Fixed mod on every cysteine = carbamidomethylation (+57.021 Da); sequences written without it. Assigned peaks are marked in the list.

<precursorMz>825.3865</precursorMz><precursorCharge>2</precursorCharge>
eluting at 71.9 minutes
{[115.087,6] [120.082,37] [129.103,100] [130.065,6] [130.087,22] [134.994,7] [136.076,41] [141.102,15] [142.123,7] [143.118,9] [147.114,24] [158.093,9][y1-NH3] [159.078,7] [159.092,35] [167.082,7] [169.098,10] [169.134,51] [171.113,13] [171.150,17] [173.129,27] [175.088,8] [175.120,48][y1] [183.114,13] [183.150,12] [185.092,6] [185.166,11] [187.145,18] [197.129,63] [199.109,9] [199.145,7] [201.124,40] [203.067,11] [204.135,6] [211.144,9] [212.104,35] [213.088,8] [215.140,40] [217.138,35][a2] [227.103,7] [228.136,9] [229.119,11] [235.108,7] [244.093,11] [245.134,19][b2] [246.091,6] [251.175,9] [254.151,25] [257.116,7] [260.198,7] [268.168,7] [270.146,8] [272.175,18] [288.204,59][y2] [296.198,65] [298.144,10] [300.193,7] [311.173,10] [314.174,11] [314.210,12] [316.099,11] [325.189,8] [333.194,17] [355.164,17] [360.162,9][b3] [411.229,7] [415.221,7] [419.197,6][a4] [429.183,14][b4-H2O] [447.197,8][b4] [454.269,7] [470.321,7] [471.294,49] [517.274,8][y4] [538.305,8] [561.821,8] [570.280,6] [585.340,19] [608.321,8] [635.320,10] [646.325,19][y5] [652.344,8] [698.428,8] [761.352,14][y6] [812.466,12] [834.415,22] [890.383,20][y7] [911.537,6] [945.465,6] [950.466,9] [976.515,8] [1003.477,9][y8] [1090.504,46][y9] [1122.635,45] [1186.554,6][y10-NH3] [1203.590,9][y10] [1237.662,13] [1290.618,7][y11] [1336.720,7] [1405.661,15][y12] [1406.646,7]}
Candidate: LMDSISLEDENDIR (prob. 90%)
Mods: none
Elemental formula: C67H112N18O28S
Calculated mass: 1648.7614 Da
Explained intensity: 21%
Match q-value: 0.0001
Measured neutral mass: 1648.758 Da
Likely co-fragmented peptide: ITVVDPNVNLNPNLK, 2+, precursor 825.47. Ions: y1 (147.114) | b2 (215.140) | y2 (260.198) | b3 (314.210) | y4 (471.294) | y5 (585.340) | y6 (698.428) | y7 (812.466) | y8 (911.537) | y10 (1122.635) | y11 (1237.662)

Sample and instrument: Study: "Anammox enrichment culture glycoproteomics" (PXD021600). Organisms in this study: Candidatus Kuenenia stuttgartensis and Candidatus Brocadia sapporoensis. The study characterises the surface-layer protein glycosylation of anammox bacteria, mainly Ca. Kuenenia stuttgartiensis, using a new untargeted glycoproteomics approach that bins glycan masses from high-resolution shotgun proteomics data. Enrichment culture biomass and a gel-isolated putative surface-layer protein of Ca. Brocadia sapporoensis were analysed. Experimental condition: material: enrichment culture biomass. Peptides were produced with trypsin as the protease. Spectra were recorded on Q Exactive using HCD fragmentation.